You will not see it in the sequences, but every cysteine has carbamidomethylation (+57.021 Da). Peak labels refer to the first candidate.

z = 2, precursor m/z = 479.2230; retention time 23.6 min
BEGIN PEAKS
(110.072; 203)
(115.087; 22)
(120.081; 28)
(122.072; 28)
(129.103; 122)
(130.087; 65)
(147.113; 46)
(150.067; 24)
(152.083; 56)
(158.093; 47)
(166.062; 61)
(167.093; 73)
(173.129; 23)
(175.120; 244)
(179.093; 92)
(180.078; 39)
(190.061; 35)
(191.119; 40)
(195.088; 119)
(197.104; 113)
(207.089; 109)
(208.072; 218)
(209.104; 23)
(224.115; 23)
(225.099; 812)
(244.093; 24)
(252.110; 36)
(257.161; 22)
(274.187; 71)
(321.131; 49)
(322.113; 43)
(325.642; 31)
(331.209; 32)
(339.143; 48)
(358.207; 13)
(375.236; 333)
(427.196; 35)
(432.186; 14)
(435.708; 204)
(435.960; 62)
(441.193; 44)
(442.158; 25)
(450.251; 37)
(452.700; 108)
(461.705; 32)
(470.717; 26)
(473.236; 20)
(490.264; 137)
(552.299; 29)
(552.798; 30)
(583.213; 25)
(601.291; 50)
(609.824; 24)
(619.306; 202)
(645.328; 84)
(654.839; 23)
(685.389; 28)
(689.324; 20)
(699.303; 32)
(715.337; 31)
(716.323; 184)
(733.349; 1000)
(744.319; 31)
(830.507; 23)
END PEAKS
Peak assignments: y1 (175.120) | y2 (274.187) | y3 (375.236) | y4 (490.264) | y5 (619.306) | y6 (733.349) | y7²⁺ (435.708) | b2 (225.099) | b3 (339.143) | b5 (583.213) | y1-NH3 (158.093) | y2-NH3 (257.161) | y3-NH3 (358.207) | y4-NH3 (473.236) | y5-H2O (601.291) | y6-H2O (715.337) | y6-NH3 (716.323) | y7-NH3²⁺ (427.196) | b2-H2O (207.089) | b3-H2O (321.131) | b3-NH3 (322.113) | a2 (197.104) | int(HN-CO) (224.115) | int(NE) (244.093) | int(HN) (252.110) | immonium H (110.072)
Match: SHNEDTVR (high)
Error: +0.3 ppm
Matched intensity: 69%
Cleavages seen: 7 of 7
Source protein: Proline dehydrogenase 1, mitochondrial (PRODH, O43272)
Species: Homo sapiens

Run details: Species: Homo sapiens. Peptide fragmentation: HCD.